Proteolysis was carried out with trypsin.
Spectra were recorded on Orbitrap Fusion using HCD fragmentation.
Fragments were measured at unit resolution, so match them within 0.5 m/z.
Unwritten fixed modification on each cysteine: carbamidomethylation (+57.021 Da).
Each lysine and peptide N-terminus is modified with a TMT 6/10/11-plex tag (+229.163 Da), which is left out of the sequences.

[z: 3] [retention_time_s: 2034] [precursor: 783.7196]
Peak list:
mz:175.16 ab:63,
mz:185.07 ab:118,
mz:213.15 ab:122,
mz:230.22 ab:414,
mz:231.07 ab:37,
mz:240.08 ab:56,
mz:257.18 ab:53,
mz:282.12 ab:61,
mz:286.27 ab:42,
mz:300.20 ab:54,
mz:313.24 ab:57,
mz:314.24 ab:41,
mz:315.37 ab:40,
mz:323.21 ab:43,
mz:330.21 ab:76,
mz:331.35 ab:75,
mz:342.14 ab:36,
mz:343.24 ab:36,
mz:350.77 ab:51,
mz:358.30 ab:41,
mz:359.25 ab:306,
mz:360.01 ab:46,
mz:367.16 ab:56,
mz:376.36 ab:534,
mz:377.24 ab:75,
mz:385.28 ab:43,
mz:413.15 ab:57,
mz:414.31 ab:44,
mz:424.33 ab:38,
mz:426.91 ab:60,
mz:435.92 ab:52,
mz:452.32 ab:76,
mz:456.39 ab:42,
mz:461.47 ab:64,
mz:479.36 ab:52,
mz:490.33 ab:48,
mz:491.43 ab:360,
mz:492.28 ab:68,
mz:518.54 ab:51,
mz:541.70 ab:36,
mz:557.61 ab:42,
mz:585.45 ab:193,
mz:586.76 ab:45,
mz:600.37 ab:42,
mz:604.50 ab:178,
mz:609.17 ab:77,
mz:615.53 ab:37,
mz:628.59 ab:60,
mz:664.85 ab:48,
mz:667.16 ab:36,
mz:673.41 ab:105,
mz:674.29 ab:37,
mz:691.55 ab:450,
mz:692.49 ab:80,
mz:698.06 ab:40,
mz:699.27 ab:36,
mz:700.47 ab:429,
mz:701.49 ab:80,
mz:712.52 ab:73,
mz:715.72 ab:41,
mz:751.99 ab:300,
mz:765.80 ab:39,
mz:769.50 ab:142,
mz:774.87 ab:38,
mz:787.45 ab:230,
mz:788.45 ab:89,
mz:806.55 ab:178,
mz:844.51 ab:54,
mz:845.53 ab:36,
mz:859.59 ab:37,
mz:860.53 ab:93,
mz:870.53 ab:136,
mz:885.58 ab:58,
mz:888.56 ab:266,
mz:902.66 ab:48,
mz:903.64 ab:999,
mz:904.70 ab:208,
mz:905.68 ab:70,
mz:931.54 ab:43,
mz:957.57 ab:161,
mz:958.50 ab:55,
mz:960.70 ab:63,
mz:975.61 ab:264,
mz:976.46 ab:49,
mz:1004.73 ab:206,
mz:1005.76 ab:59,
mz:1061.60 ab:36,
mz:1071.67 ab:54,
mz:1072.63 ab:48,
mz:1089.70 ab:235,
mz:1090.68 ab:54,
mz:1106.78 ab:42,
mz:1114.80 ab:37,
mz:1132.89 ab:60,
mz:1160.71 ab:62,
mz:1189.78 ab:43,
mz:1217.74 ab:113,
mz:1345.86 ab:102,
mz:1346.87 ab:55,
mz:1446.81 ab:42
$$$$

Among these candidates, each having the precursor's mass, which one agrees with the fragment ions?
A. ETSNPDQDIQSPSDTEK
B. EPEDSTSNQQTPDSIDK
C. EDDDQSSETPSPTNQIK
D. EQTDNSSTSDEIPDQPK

Choose B, EPEDSTSNQQTPDSIDK. Matched b and y ion counts: 4 for A, 20 for B, 4 for C and 6 for D.

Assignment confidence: 99%
Assigned peaks: 359.25 = b1 | 376.36 = y1 | 377.24 = y1 13C | 456.39 = b2 | 491.43 = y2 | 492.28 = y2 13C | 585.45 = b3 | 604.50 = y3 | 673.41 = b10^2 | 691.55 = y4 | 692.49 = y4 13C | 700.47 = b4 | 701.49 = b4 13C | 769.50 = b5-H2O | 787.45 = b5 | 788.45 = b5 13C | 806.55 = y5 | 860.53 = a6 | 870.53 = b6-H2O | 885.58 = y6-H2O | 888.56 = b6 | 903.64 = y6 | 904.70 = y6 13C | 957.57 = b7-H2O | 958.50 = b7-H2O 13C | 975.61 = b7 | 976.46 = b7 13C | 1004.73 = y7 | 1005.76 = y7 13C | 1089.70 = b8 | 1090.68 = b8 13C | 1217.74 = b9 | 1345.86 = b10 | 1346.87 = b10 13C | 1446.81 = b11